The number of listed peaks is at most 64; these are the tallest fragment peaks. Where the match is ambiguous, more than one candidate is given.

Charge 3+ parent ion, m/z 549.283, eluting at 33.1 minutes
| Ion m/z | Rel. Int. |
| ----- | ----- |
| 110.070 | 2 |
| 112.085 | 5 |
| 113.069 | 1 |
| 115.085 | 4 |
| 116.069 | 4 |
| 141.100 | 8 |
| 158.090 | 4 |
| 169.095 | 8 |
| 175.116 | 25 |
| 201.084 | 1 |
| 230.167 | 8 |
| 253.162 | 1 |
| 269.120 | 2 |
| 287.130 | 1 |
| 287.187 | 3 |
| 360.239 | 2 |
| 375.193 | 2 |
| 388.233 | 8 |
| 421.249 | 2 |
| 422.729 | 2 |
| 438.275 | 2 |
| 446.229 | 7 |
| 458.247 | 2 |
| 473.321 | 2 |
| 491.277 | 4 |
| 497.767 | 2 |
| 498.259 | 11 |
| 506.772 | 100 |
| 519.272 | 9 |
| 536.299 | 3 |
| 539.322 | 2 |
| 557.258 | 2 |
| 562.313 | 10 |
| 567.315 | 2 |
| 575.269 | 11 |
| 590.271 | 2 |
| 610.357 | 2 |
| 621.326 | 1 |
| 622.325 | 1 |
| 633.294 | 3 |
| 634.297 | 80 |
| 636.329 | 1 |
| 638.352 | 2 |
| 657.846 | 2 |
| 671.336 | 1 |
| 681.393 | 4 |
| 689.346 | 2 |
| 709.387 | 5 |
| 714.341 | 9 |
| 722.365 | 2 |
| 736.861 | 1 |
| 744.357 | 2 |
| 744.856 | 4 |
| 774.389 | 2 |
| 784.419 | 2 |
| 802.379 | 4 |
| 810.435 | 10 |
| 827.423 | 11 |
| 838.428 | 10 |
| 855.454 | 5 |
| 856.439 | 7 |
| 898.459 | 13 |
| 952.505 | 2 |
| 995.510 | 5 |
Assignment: [TMT6plex]-GTMDPALREAAER
P(correct): 0.99
Next best: nothing close
PTMs: a TMT 6/10/11-plex tag on the N-terminus
Calculated mass: 1644.8456 Da
From protein: Importin-7 (Ipo7, Q9EPL8)
Position in protein: 12-24
Species: Mus musculus
Measured neutral mass: 1644.827 Da
Stretches of unproven order: L7-R8, A11-E12
Ion assignments:
* 112.085 = R-NH3 immonium
* 141.100 = internal PA-CO
* 158.090 = y1-NH3
* 169.095 = internal PA
* 175.116 = y1
* 201.084 = internal EA
* 230.167 = cleaved tag
* 287.130 = y2-NH3
* 287.187 = b1
* 360.239 = a2
* 375.193 = y3
* 388.233 = b2
* 422.729 = y7++
* 438.275 = internal PALR
* 446.229 = y4
* 458.247 = y8++
* 491.277 = a3
* 497.767 = y9-H2O++
* 498.259 = y9-NH3++
* 506.772 = y9++
* 519.272 = b3
* 557.258 = y5-H2O
* 567.315 = internal PALRE
* 575.269 = y5
* 634.297 = b4
* 636.329 = b10++
* 638.352 = internal PALREA
* 714.341 = y6-NH3
* 774.389 = a6
* 802.379 = b6
* 827.423 = y7-NH3
* 898.459 = y8-NH3
* 995.510 = y9-NH3

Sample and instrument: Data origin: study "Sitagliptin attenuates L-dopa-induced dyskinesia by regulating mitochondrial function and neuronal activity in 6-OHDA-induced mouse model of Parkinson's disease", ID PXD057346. The sample was prepared from Mus musculus. The peptides come from proteins digested with trypsin. Instrument = Orbitrap Exploris 240; fragmentation = HCD.